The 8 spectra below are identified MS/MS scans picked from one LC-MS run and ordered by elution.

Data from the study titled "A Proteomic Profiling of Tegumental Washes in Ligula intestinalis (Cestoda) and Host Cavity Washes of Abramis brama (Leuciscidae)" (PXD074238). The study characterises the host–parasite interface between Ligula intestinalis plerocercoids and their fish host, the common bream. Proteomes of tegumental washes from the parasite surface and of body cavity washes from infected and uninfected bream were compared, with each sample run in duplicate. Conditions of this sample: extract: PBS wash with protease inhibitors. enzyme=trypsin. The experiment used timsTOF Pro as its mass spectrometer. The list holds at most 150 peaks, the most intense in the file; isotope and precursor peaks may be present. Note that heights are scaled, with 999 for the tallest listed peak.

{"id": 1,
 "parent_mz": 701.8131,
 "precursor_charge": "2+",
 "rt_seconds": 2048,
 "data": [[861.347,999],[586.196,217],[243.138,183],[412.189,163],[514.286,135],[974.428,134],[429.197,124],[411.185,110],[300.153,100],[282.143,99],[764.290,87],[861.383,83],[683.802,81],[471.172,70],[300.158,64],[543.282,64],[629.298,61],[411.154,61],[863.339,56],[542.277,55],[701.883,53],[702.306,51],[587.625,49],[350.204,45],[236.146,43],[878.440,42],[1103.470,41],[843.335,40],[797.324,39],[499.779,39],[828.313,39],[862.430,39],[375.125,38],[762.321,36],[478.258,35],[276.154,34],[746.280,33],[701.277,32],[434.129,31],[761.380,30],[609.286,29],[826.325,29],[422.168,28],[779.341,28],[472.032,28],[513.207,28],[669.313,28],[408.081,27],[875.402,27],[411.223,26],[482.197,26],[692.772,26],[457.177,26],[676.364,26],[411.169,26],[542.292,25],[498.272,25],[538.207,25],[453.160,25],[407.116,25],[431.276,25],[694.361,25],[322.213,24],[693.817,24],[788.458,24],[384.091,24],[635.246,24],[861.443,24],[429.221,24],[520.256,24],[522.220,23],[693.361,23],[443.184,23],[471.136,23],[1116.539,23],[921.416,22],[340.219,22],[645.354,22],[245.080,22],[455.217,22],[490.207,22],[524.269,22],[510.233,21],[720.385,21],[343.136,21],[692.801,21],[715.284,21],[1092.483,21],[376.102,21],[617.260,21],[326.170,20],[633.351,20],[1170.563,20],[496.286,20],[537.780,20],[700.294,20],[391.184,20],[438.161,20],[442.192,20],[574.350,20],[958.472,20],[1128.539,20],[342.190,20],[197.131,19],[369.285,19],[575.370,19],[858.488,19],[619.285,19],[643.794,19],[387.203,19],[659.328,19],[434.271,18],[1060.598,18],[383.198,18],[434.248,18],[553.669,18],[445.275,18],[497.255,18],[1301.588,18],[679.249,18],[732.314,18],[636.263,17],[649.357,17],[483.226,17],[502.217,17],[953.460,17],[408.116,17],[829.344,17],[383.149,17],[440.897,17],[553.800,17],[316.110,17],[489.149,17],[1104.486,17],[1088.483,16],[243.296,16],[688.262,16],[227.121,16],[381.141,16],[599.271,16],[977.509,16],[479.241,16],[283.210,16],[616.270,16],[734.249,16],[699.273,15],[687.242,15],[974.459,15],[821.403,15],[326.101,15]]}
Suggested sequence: EGLELPEDEDEK, probability 0.99
Chemical formula: C58H91N13O27 | Intensity explained: 40% | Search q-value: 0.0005
Annotated peaks:
y2	276.154
b3-H2O	282.143
b3	300.153
y3	391.184
b4-H2O	411.185
y7-H2O++	422.168
b4	429.197
internal PEDE	471.172
y4-H2O	502.217
a5	514.286
b5-H2O	524.269
b5	542.277
internal PEDED	586.196
y5	635.246
prec-H2O++	692.801
y6-H2O	746.280
y6	764.290
y7-H2O	843.335
y7	861.347
y8	974.428
y9	1103.470

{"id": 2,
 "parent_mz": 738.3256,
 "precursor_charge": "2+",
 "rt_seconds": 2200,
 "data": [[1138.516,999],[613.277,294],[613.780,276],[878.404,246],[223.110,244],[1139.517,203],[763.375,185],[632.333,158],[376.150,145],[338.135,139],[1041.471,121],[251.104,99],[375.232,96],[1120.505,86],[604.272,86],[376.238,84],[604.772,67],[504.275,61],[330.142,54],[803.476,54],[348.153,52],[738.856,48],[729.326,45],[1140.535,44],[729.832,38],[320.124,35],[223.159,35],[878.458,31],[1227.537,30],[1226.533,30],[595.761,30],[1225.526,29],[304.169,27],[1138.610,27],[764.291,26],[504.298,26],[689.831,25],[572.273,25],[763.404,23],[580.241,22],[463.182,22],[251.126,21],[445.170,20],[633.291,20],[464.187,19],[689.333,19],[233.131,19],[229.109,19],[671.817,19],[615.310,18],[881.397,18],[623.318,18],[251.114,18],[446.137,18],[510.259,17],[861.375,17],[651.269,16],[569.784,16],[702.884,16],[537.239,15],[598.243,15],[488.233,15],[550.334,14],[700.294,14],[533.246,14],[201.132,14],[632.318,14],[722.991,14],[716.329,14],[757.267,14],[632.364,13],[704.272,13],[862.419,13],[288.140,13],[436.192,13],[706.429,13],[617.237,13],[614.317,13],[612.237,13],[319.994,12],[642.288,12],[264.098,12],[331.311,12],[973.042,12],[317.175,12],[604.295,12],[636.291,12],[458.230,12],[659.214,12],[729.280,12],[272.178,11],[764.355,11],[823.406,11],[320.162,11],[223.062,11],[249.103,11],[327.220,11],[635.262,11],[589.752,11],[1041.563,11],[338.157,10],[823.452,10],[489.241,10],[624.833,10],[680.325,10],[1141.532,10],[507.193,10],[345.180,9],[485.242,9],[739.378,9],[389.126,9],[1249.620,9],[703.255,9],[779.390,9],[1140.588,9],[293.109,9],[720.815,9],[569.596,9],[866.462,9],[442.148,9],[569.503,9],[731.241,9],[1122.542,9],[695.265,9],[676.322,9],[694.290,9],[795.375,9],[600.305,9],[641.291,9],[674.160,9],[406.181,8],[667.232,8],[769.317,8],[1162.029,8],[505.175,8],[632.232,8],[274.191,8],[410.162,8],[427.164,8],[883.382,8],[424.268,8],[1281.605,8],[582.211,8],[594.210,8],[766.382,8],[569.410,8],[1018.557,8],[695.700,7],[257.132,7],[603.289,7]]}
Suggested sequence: SYSPYDMQESIR, probability 0.99
Chemical formula: C63H94N16O23S | Intensity explained: 70% | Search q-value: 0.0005
Annotated peaks:
a2	223.110
b2	251.104
b3-H2O	320.124
internal YSP-H2O	330.142
b3	338.135
internal YSP	348.153
y3	375.232
internal PYD	376.150
internal SPYD	463.182
y4	504.275
b5-H2O	580.241
b5	598.243
y10-H2O++	604.272
y10-H2O++ isotope	604.772
y10++	613.277
y10++ isotope	613.780
y5-H2O	614.317
y5-NH3	615.310
y5	632.333
b6-H2O	695.265
prec-H2O++	729.326
prec-H2O++ isotope	729.832
y6	763.375
internal PYDMQE	764.291
y7-NH3	861.375
y7	878.404
y8	1041.471
y9-H2O	1120.505
y9	1138.516
y9 isotope	1139.517
y10	1225.526
y10 isotope	1226.533
y10 2nd isotope	1227.537

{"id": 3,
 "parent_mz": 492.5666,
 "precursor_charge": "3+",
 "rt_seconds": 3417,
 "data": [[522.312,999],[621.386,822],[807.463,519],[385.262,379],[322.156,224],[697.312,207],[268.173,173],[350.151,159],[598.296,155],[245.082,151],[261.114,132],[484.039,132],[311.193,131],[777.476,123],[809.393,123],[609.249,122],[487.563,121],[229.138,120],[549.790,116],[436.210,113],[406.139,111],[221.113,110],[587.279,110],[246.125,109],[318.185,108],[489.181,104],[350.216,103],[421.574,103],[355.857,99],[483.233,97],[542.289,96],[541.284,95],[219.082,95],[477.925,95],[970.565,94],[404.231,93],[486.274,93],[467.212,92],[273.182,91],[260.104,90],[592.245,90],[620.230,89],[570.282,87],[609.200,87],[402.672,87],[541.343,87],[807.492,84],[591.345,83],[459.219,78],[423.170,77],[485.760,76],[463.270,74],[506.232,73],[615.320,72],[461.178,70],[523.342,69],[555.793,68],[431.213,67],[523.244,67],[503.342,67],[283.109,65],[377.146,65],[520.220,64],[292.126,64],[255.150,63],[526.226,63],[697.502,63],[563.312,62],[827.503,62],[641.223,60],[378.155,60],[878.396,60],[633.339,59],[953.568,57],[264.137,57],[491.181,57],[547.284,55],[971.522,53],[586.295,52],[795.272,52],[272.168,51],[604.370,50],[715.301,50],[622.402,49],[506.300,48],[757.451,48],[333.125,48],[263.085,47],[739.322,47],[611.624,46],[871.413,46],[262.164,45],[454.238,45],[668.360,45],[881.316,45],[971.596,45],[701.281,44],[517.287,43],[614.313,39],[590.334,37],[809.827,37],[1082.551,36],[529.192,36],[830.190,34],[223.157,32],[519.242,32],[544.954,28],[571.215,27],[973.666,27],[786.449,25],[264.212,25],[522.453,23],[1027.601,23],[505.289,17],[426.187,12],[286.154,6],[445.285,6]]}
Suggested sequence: DMMQYWVHLPR, probability 0.99
Chemical formula: C67H98N18O16S2 | Intensity explained: 34% | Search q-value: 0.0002
Annotated peaks:
a2	219.082
y2	272.168
y5++	311.193
internal VHL	350.216
y3	385.262
y6++	404.231
internal MQY	423.170
y7++	485.760
y4-NH3	505.289
y4	522.312
y8-NH3++	541.284
y8++	549.790
internal MQYW	609.249
y9++	615.320
y5	621.386
y6	807.463

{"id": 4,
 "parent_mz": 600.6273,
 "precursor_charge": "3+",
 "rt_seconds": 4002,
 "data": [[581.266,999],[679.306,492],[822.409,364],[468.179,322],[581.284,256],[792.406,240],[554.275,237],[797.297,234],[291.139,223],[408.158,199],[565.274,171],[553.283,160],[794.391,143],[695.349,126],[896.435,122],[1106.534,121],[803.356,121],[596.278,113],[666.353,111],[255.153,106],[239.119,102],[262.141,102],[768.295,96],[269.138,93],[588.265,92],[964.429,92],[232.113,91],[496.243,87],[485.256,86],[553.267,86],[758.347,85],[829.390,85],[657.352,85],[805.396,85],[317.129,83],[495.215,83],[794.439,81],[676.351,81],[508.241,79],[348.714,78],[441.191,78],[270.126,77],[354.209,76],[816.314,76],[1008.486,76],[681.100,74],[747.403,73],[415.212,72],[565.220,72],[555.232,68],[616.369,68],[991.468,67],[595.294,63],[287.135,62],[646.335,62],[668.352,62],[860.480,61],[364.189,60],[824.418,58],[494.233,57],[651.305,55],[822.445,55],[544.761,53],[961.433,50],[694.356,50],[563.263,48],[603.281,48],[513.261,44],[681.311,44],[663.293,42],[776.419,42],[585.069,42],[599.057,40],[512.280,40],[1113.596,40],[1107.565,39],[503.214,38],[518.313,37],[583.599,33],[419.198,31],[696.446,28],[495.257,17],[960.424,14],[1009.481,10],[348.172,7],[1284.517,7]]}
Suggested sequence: HTDNIIQWLNAMTDK, probability 0.99
Chemical formula: C78H122N22O25S | Intensity explained: 44% | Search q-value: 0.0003
Annotated peaks:
b2	239.119
y2	262.141
b5++	291.139
internal NAM	317.129
b4	468.179
internal WLNA	485.256
y4	494.233
b8-NH3++	496.243
y9-H2O++	544.761
b5-H2O	563.263
y5	565.274
b5	581.266
b6-H2O	676.351
y6	679.306
b6	694.356
y7	792.406
b7-NH3	805.396
b7	822.409
y8-NH3	961.433
b8-NH3	991.468
b8	1008.486
b8 isotope	1009.481
y9	1106.534

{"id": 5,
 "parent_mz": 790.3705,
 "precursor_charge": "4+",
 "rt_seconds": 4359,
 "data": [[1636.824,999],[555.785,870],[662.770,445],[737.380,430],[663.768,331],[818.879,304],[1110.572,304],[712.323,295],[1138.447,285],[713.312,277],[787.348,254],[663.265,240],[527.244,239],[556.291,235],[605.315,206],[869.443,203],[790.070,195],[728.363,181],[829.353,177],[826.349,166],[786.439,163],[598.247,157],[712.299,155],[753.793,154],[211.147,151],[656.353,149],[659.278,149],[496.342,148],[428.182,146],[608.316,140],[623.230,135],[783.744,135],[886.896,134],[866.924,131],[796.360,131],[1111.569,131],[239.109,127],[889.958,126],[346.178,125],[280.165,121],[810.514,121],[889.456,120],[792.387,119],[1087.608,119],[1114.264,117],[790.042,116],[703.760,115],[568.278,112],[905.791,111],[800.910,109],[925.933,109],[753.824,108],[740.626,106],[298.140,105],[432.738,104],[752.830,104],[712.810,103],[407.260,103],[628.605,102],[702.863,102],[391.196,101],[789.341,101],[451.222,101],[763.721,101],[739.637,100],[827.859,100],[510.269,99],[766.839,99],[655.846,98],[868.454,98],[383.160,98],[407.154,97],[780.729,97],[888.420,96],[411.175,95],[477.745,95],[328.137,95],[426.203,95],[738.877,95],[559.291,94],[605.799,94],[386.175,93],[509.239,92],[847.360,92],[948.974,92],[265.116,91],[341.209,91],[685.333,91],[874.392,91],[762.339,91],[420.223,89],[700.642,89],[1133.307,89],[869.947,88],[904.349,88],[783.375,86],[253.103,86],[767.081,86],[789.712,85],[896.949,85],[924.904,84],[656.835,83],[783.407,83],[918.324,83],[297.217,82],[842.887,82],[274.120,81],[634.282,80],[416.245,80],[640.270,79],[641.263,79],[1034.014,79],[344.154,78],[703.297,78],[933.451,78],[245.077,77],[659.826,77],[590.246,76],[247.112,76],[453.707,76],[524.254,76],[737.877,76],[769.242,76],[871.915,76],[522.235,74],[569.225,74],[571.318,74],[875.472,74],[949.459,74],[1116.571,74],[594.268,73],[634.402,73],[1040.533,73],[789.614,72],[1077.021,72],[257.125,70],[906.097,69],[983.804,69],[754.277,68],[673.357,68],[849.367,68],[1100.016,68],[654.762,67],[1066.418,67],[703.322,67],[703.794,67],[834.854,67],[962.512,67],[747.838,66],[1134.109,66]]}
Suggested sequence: NAAWQHEGWDEVVYYTVPLIQHMESR, probability 0.90
Chemical formula: C143H204N38O42S | Intensity explained: 31% | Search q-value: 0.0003
Annotated peaks:
b3-H2O	239.109
y4-NH3++	253.103
b3	257.125
y3	391.196
internal VYY	426.203
internal YYT	428.182
y4	522.235
y9++	555.785
y9++ isotope	556.291
b10++	598.247
y10++	605.315
y11++	655.846
y11++ isotope	656.353
b11++	662.770
b12-H2O++	703.297
b12-H2O++ isotope	703.794
b12++	712.299
y12-H2O++	728.363
y12++	737.380
y12++ isotope	737.877
b13-H2O++	752.830
y6	787.348
b14-NH3++	834.854
y14++	868.454
y22+++	906.097
b15++	924.904
y9	1110.572
y9 isotope	1111.569
y13	1636.824

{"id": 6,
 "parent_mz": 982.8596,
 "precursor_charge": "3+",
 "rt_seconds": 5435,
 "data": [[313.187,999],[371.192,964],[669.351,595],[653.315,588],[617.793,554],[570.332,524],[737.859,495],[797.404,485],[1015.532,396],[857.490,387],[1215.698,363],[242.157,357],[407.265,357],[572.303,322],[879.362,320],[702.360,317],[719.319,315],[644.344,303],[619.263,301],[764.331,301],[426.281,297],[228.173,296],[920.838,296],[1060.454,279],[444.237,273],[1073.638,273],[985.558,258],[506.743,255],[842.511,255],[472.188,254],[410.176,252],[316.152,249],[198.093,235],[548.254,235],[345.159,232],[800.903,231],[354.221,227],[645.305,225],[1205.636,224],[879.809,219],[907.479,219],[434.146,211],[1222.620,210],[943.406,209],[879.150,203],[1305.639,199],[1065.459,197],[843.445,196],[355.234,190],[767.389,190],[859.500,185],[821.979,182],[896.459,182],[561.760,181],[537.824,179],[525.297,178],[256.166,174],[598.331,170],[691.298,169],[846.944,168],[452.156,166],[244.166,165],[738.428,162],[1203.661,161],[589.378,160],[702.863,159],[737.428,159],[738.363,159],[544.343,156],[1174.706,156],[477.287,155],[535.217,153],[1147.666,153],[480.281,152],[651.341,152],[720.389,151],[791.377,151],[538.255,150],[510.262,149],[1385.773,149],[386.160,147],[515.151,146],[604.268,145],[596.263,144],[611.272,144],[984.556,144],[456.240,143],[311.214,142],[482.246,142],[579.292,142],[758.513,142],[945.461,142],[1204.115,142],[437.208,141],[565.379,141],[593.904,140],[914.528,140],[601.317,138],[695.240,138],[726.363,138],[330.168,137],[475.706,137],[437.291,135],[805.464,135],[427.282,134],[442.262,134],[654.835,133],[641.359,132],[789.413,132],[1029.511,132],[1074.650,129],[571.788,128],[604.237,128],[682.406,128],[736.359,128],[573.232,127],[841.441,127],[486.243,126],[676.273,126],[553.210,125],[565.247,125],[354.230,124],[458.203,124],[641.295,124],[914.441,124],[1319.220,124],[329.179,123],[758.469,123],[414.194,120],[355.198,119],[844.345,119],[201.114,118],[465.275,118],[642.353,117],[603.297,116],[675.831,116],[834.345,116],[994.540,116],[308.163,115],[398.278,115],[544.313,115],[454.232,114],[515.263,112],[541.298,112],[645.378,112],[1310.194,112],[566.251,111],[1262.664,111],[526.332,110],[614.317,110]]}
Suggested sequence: AVAALDGAKYC(+57.02)LAVASGLAATLTITHLFK, probability 0.90
Chemical formula: C134H220N34O38S | Intensity explained: 18% | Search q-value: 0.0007
Annotated peaks:
b4	313.187
y3	407.265
b6	541.298
y4	544.313
b7	598.331
a8	641.359
y5	645.378
b8-H2O	651.341
b8	669.351
b14++	702.360
b14++ isotope	702.863
b17-H2O++	800.903
y16++	821.979
y17++	857.490
y7	859.500
y19-NH3++	985.558
y9	1073.638
y9 isotope	1074.650
y23++	1203.661
y11	1215.698

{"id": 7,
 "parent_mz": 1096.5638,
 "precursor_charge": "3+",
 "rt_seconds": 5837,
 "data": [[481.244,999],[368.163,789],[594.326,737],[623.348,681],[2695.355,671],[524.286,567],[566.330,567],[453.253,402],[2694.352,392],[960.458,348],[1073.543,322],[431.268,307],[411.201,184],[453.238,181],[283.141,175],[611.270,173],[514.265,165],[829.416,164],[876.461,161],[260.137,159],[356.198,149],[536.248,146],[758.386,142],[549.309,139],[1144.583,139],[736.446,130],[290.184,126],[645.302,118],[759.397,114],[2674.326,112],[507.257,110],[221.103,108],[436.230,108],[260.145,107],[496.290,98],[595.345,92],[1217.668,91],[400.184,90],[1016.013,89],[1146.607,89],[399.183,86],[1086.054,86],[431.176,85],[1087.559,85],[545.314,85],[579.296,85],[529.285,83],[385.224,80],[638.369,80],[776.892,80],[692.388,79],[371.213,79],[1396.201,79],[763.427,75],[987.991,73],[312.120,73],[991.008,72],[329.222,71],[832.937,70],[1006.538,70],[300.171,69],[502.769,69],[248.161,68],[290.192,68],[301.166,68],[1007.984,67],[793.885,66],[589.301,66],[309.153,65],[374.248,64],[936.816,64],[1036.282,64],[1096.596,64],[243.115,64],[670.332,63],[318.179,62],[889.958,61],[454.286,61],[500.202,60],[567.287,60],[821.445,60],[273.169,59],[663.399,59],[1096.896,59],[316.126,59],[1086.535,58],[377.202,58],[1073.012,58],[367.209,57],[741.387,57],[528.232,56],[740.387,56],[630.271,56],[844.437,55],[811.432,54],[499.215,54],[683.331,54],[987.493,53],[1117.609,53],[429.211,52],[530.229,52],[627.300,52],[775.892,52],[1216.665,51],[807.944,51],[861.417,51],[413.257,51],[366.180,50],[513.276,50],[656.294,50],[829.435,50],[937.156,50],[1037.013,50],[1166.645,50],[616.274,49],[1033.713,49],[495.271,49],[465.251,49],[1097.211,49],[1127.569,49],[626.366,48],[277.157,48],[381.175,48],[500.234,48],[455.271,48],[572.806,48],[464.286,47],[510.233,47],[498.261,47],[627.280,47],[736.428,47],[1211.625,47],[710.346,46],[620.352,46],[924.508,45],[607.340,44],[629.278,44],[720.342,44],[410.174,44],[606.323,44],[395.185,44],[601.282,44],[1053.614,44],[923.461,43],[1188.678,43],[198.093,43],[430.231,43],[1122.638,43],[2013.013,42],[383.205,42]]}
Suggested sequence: YGFILPANQIVPTAEETWLALMAIMEHTK, probability 0.99
Chemical formula: C152H235N35O42S2 | Intensity explained: 52% | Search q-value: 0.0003
Annotated peaks:
y2	248.161
internal PAN	283.141
internal GFI	318.179
y3-H2O	367.209
b3	368.163
y3	385.224
internal PANQ	411.201
internal TAEE	431.176
internal GFIL	431.268
b4	481.244
y4	514.265
internal PANQI	524.286
internal PTAEE	528.232
a5	566.330
y10++	572.806
b5	594.326
internal PANQIV	623.348
y5-H2O	627.300
internal PTAEET	629.278
y5	645.302
y6-H2O	740.387
y6	758.386
y7	829.416
b8	876.461
y8	960.458
b9-NH3	987.493
y17++	987.991
y9	1073.543
y19++	1086.054
b10	1117.609
y10-NH3	1127.569
y10	1144.583
a11	1188.678
b11	1216.665
b18-H2O	2013.013
y24	2694.352
y24 isotope	2695.355

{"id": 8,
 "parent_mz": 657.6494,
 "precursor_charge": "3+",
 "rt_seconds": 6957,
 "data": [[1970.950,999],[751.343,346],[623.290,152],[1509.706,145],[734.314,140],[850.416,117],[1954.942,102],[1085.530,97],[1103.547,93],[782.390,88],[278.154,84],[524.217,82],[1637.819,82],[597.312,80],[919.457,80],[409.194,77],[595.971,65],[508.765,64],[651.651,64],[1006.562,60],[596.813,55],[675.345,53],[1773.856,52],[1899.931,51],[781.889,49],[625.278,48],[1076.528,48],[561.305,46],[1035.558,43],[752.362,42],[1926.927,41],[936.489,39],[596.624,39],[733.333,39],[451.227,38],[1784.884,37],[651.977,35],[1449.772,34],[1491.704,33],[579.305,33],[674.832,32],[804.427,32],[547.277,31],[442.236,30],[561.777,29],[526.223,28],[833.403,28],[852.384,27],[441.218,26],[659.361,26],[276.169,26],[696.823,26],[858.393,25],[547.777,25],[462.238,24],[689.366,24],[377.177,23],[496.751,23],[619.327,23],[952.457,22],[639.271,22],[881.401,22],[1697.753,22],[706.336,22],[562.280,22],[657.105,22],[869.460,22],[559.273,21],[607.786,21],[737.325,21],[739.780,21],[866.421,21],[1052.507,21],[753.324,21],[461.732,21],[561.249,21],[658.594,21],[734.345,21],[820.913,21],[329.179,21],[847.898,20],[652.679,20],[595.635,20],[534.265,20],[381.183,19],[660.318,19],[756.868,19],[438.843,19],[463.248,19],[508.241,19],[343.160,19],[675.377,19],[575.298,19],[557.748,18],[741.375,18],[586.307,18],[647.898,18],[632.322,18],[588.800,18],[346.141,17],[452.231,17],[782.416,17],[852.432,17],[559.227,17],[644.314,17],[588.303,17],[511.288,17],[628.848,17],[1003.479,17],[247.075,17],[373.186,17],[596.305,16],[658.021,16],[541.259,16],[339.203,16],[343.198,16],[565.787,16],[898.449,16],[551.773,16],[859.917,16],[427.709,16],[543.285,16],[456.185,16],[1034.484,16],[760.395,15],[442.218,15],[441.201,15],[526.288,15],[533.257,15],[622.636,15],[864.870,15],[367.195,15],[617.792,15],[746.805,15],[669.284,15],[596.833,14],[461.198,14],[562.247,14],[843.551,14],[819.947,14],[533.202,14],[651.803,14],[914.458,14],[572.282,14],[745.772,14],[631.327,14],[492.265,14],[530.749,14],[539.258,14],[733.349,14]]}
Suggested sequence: ADFKVDQDTTVQVDMMK, probability 0.99
Chemical formula: C83H135N21O30S2 | Intensity explained: 29% | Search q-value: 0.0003
Annotated peaks:
y2	278.154
internal VDQ	343.160
internal KVD	343.198
internal VDM	346.141
y3	409.194
b4	462.238
y4	524.217
b5-H2O	543.285
b10++	561.249
b5	561.305
y5	623.290
prec-H2O+++	651.651
prec-NH3+++	651.977
b12++	674.832
y12-H2O++	696.823
y6-H2O	733.333
y6-NH3	734.314
y6	751.343
y7-NH3	833.403
y7	850.416
y9-H2O	1034.484
y9	1052.507
y13-H2O	1491.704
y13	1509.706
y14	1637.819
y15	1784.884